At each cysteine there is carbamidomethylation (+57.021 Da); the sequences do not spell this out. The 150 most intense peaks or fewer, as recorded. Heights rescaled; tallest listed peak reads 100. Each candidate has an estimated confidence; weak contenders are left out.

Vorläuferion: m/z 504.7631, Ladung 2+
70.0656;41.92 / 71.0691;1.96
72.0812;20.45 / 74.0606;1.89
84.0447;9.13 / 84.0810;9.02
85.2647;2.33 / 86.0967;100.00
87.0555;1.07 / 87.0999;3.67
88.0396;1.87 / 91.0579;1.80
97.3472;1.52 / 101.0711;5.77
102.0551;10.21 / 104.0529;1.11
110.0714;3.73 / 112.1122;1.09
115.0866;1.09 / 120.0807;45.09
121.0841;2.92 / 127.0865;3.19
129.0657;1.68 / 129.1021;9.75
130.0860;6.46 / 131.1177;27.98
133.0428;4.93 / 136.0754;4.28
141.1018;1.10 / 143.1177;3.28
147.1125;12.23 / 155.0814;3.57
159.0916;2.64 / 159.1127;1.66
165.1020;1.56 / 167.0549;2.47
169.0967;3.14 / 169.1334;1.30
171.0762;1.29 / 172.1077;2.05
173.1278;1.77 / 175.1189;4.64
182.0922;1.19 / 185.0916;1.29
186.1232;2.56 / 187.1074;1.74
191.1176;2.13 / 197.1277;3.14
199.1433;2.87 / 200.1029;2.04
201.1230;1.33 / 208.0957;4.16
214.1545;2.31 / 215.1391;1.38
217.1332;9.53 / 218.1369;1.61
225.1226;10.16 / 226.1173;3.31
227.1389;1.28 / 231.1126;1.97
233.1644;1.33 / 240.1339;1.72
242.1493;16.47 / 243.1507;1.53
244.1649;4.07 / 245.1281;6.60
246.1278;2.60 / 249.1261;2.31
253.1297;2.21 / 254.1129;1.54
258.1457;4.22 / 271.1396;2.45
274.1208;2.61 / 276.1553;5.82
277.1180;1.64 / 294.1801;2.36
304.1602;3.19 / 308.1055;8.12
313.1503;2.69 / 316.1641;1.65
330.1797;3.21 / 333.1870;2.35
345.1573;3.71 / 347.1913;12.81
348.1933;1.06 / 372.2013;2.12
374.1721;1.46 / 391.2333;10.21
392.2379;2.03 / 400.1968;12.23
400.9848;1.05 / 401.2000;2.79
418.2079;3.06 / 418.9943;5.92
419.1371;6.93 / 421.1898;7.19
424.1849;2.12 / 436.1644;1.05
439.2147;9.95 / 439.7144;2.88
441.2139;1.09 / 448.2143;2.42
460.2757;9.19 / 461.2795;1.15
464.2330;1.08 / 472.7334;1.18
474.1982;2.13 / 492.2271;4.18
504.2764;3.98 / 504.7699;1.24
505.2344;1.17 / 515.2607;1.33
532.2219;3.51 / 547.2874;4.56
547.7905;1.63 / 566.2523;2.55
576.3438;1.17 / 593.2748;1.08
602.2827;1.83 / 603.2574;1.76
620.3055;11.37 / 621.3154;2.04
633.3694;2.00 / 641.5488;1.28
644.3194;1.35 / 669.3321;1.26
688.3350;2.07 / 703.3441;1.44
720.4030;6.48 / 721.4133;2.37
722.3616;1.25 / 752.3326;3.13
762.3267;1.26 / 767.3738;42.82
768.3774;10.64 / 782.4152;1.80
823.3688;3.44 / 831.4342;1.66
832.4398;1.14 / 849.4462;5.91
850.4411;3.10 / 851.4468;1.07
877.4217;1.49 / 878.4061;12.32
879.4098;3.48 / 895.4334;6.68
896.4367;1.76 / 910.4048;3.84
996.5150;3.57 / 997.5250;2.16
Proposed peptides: {"LQFCLAEK": "99%"}
PTMs: only the fixed ones
Calculated monoisotopic mass: 1007.5110 Da
Intensity explained: 54%
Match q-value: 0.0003
Taxon: Canis lupus
Neutral mass: 1007.512 Da
Peak assignments: 84.0447: imm(E-H2O) | 84.0810: imm(K-NH3) | 86.0967: imm(L/I) | 87.0999: imm(L/I) isotope | 101.0711: imm(Q) | 102.0551: imm(E) | 120.0807: imm(F) | 121.0841: imm(F) isotope | 129.1021: y(1)-H2O | 130.0860: y(1)-NH3 | 133.0428: imm(C(cam)) | 147.1125: y(1) | 214.1545: a(2) | 225.1226: b(2)-NH3 | 242.1493: b(2) | 243.1507: b(2) isotope | 246.1278: int(CL-CO) | 258.1457: y(2)-H2O | 274.1208: int(CL) | 276.1553: y(2) | 308.1055: int(FC) | 345.1573: int(CLA) | 347.1913: y(3) | 348.1933: y(3) isotope | 421.1898: int(FCL) | 436.1644: int(QFC) | 439.2147: y(7)-H2O++ | 439.7144: y(7)-H2O++ isotope | 460.2757: y(4) | 461.2795: y(4) isotope | 474.1982: int(CLAE) | 492.2271: int(FCLA) | 532.2219: b(4)-NH3 | 620.3055: y(5) | 644.3194: b(5)-H2O | 767.3738: y(6) | 768.3774: y(6) isotope | 877.4217: y(7)-H2O | 878.4061: y(7)-NH3 | 879.4098: y(7)-NH3 isotope | 895.4334: y(7) | 896.4367: y(7) isotope

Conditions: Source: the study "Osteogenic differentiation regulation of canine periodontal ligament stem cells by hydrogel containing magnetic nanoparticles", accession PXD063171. The biological material was derived from Canis lupus lupus. The protease used was trypsin. These spectra were measured on Q Exactive.